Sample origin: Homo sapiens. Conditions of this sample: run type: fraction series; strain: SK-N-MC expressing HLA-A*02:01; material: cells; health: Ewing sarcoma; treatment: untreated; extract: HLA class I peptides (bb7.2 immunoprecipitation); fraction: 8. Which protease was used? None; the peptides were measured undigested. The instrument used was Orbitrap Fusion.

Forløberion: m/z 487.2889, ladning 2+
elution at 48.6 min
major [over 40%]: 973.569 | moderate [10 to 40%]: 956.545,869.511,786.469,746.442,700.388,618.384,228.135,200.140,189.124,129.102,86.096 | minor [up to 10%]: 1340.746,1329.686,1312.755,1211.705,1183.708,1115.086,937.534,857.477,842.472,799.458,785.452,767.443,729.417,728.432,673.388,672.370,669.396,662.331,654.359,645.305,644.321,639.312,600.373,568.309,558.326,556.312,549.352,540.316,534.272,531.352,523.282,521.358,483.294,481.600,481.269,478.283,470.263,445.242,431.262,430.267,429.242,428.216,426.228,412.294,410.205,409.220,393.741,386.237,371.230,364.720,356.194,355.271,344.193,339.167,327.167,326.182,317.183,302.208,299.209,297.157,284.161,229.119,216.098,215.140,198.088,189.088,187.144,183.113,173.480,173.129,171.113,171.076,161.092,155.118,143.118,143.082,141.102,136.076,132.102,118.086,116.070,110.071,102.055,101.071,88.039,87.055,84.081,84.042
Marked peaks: prec 973.569; y7 746.442; imm(L/I) 86.096; a2 200.140; y6 618.384; b2 228.135; y2 189.124; y7-17 729.417; imm(K-17) 84.081; b7 785.452; imm(Q) 101.071; b3 356.194; y1 132.102; prec-18^2 478.283; y7-18 728.432; y8^2 430.267; b8 842.472; b6 672.370; y5 531.352; a1 87.055; b7-18 767.443; internal-QSKT 445.242; internal-QSK-18 326.182; b6-18 654.359; y2-18 171.113; y3 302.208; y6-18 600.373; y7-18^2 364.720; b3-17 339.167; internal-SKT 317.183; internal-QSK 344.193
Top candidate: NLQSKTIGL (prob. 99%)
Modified residues: none | Formula: C42H76N12O14 | Calculated mass: 972.5604 Da | Cleavages seen: 7 of 8 | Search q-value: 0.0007 | Source protein: Electron transfer flavoprotein-ubiquinone oxidoreductase, mitochondrial (ETFDH, Q16134) | Location: 422-430 | Protein's organism: Homo sapiens | Residues the ladder does not order: K5-T6